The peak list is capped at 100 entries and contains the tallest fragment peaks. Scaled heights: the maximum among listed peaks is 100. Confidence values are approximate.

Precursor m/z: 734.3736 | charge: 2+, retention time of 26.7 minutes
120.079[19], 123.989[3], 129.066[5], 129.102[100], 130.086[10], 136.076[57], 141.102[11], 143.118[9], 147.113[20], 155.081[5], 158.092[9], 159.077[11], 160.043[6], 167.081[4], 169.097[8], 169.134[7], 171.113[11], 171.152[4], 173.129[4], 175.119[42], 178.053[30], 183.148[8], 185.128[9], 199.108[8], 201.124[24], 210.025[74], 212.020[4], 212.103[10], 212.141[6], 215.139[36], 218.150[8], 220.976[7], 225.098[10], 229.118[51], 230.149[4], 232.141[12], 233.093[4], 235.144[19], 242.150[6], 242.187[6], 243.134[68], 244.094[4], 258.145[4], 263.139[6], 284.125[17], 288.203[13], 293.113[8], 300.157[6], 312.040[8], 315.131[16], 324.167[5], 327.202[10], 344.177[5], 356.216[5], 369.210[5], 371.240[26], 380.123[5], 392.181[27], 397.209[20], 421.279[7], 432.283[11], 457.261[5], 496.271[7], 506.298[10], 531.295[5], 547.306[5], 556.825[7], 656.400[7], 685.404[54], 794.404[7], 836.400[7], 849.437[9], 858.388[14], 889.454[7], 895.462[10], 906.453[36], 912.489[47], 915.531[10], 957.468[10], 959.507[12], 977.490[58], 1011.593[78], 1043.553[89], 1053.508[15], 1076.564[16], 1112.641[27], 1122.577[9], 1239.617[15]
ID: VEYVAGNSTDTLAK
ID confidence: 99%
Also possible: none
Molecular formula: C63H102N16O24
Theoretical neutral mass: 1466.7253 Da
Mass error: +5.0 ppm
Intensity explained: 29%
Cleavages seen: 9 of 13
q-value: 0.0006
Order not fixed by the main ion series: V1-E2, N7-T9, T11-L12
Fragment ions: 129.102 [y1-H2O], 977.490 [y10], 136.076 [immonium Y], 229.118 [b2], 906.453 [y9], 392.181 [b3], 201.124 [a2], 147.113 [y1], 1076.564 [y11], 1239.617 [y12], 432.283 [y4], 130.086 [y1-NH3], 849.437 [y8], 218.150 [y2], 547.306 [y5]

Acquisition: Enzyme used for proteolysis: trypsin. The instrument was Q Exactive.